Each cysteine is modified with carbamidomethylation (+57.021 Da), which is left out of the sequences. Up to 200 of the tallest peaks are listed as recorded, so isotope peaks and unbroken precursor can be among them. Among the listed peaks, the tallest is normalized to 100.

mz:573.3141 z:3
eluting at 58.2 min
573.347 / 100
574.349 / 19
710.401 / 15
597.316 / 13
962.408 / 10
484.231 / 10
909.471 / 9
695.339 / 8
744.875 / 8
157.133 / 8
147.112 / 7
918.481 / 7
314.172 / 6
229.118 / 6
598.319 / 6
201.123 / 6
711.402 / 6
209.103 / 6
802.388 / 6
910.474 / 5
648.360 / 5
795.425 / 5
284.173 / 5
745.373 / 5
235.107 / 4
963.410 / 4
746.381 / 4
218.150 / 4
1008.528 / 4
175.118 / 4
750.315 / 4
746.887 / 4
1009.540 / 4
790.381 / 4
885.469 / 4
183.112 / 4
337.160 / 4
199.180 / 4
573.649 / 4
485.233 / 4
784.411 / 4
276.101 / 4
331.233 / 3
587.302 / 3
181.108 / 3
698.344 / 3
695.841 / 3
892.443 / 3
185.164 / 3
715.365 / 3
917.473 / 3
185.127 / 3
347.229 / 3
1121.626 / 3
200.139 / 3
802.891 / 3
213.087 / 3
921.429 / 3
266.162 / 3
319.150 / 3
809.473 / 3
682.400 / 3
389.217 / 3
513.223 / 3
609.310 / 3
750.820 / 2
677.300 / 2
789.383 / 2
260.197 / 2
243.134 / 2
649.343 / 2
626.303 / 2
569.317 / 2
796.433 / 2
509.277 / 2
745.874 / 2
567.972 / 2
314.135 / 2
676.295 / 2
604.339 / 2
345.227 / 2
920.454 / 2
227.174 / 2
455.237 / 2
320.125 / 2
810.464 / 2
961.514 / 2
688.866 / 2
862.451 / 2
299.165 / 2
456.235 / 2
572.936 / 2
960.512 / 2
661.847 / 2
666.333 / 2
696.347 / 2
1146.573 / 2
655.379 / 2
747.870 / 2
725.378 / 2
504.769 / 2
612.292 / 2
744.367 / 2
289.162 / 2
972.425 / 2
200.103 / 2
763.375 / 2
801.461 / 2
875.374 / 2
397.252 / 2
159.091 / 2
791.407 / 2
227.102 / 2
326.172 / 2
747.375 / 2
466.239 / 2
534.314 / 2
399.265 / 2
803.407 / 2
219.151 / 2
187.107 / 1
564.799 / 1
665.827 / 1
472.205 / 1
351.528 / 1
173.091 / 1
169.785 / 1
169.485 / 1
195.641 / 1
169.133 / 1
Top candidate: HAQFLLVNFNHIHK (firm, 99%)
Precursor mass error: -0.4 ppm | Intensity explained: 28% | Bonds covered: 12 of 13 | Protein: Phosphatidylinositol 4-kinase alpha (PI4KA, P42356) | Residues: 967-980 | Neutral mass: 1716.920 Da | Order taken from the database: H1-A2
Ions assigned: 147.11: y1; 284.17: y2; 397.25: y3; 534.31: y4; 648.36: y5; 795.43: y6; 909.47: y7; 455.24: y7²⁺; 1008.53: y8; 504.77: y8²⁺; 1121.63: y9; 209.10: b2; 337.16: b3; 484.23: b4; 597.32: b5; 299.17: b5²⁺; 710.40: b6; 809.47: b7; 266.16: y2-H2O; 892.44: y7-NH3; 319.15: b3-H2O; 181.11: a2; 456.24: a4; 569.32: a5; 682.40: a6; 389.22: int QFL; 513.22: int NFNH; 485.23: b4 13C; 598.32: b5 13C; 711.40: b6 13C; 796.43: y6 13C; 910.47: y7 13C; 1009.54: y8 13C

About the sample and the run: The sample was obtained from Homo sapiens. Sample conditions: material: retinal pigment epithelium, organelle-enriched fraction; clinical group: no AMD (Minnesota Grading System stage 1). The peptides come from proteins digested with trypsin. Measured on Orbitrap Fusion Lumos.